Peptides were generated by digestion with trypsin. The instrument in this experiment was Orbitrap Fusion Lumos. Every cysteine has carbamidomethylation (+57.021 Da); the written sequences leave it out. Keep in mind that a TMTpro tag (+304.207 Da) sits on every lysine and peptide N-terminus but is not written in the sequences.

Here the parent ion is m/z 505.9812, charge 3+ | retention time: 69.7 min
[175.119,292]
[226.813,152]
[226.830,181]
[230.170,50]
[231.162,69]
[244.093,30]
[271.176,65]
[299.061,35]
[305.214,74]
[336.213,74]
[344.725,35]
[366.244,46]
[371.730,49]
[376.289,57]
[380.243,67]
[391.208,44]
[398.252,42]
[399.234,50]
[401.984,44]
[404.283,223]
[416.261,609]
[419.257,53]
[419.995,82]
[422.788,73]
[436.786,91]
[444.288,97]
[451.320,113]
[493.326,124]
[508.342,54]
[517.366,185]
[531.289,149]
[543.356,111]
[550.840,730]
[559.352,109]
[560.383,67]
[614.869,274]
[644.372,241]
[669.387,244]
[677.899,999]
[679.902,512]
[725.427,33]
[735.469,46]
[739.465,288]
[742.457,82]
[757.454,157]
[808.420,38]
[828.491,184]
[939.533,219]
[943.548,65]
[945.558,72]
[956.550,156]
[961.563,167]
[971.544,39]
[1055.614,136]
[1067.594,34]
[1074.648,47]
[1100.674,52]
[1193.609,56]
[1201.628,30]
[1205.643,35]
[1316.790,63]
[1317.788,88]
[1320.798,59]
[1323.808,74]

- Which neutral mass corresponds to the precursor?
  1514.922 Da, obtained as 3 × (m/z − 1.00728).

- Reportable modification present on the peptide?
  No, there is none to report.

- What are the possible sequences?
  RVQALLDQLR
Conf.: 99%

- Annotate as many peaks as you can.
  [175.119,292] [y1+]
[226.813,152] [?]
[226.830,181] [?]
[230.170,50] [?]
[231.162,69] [b1++]
[244.093,30] [internal DQ]
[271.176,65] [y2-NH3+]
[299.061,35] [?]
[305.214,74] [cleaved tag]
[336.213,74] [b3-NH3++]
[344.725,35] [b3++]
[366.244,46] [?]
[371.730,49] [b4-NH3++]
[376.289,57] [?]
[380.243,67] [b4++]
[391.208,44] [?]
[398.252,42] [y3-H2O+]
[399.234,50] [y3-NH3+]
[401.984,44] [?]
[404.283,223] [?]
[416.261,609] [y3+]
[419.257,53] [?]
[419.995,82] [?]
[422.788,73] [?]
[436.786,91] [b5++]
[444.288,97] [?]
[451.320,113] [?]
[493.326,124] [b6++]
[508.342,54] [?]
[517.366,185] [?]
[531.289,149] [y4+]
[543.356,111] [b2-NH3+]
[550.840,730] [b7++]
[559.352,109] [?]
[560.383,67] [b2+]
[614.869,274] [b8++]
[644.372,241] [y5+]
[669.387,244] [?]
[677.899,999] [?]
[679.902,512] [?]
[725.427,33] [?]
[735.469,46] [?]
[739.465,288] [?]
[742.457,82] [b4-NH3+]
[757.454,157] [y6+]
[808.420,38] [?]
[828.491,184] [y7+]
[939.533,219] [y8-NH3+]
[943.548,65] [?]
[945.558,72] [?]
[956.550,156] [y8+]
[961.563,167] [?]
[971.544,39] [?]
[1055.614,136] [y9+]
[1067.594,34] [?]
[1074.648,47] [?]
[1100.674,52] [b7+]
[1193.609,56] [?]
[1201.628,30] [?]
[1205.643,35] [?]
[1316.790,63] [?]
[1317.788,88] [?]
[1320.798,59] [?]
[1323.808,74] [b9-H2O+]

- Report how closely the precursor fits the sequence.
  The theoretical m/z is 505.9812, which gives an error of 0.0 ppm.

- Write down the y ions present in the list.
  y1, y3, y4, y5, y6, y7, y8 and y9.

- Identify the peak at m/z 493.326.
  Ion b6++ is the peak at m/z 493.326: the first 6 residues (RVQALL), charge 2+.

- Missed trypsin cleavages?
  No cut occurred after R1, so the count is 1.